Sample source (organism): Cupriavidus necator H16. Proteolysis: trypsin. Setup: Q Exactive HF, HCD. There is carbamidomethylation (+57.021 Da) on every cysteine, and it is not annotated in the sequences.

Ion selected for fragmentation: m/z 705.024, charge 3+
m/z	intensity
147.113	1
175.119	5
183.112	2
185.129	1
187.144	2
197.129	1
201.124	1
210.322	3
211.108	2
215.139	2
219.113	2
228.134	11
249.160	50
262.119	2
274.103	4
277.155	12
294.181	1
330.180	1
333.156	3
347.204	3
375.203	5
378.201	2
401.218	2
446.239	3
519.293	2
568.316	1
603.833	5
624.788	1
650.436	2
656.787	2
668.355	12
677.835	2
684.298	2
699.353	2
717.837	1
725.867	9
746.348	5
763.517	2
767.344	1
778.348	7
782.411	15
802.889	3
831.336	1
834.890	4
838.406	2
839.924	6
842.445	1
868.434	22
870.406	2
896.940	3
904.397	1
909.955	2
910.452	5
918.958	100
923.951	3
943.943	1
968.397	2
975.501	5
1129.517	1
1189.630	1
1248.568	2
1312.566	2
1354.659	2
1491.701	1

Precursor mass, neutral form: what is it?
2112.050 Da, calculated as (m/z − 1.00728) × 3.

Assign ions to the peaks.
y1 +R 175.119 | y3 +TA 347.204 | y9++ 568.316 | y10++ +A 603.833 | y11++ +E 668.355 | y12++ +D 725.867 | y13++ +I 782.411 | y14++ +D 839.924 | y15++ +G 868.434 | y16++ +T 918.958 | y17++ +I 975.501 | b2 +YI 277.155 | b3 +T 378.201 | y3-NH3 330.180 | y7-NH3 842.445 | y10-NH3 1189.630 | y16-H2O++ 909.955 | y16-NH3++ 910.452 | a2 249.160 | precursor-NH3+++ 699.353 | IT-CO internal 187.144 | IT-H2O internal 197.129 | IT internal 215.139 | LN internal 228.134 | TGD internal 274.103

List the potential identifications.
YITGDIDEAYLNRLETAR (99%)

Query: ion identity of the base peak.
That's y16++ at m/z 918.958, in other words the last 16 residues (TGDIDEAYLNRLETAR), charge 2+.